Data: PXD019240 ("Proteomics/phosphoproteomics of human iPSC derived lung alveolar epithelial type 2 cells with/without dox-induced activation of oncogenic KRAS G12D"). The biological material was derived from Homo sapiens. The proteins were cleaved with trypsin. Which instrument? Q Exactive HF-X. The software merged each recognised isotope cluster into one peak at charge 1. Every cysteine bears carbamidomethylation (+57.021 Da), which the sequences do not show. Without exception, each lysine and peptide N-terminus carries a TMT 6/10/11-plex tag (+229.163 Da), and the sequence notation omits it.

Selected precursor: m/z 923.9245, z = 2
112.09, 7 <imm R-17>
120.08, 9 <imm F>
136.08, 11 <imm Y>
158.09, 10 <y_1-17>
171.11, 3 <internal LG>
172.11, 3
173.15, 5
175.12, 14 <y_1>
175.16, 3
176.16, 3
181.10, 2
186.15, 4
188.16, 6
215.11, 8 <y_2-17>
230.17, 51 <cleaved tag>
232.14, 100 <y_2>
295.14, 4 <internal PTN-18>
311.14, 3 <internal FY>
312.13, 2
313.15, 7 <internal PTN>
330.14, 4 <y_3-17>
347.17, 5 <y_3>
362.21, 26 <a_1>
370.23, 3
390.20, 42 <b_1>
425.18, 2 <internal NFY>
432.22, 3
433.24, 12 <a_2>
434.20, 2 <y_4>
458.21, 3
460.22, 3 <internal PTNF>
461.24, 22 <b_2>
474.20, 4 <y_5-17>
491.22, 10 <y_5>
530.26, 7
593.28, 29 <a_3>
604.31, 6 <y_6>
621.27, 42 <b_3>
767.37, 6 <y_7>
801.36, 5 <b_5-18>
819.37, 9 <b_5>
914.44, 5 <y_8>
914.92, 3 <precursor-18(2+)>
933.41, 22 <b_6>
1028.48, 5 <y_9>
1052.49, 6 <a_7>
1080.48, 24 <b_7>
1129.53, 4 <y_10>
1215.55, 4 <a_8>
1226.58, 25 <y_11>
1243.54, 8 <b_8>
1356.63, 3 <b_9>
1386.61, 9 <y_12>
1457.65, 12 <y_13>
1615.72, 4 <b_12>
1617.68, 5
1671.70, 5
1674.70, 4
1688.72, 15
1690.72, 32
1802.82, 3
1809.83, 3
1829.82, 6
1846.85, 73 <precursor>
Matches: {"CACPTNFYLGSDGR": 0.99}
PTMs: only the fixed ones
Monoisotopic mass: 1845.8341 Da
Bond coverage: 13 of 13
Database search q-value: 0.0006
Protein: Prolow-density lipoprotein receptor-related protein 1 (LRP1, Q07954)
Residues: 3315-3328
Observed mass: 1845.834 Da
Order not shown by the fragments: none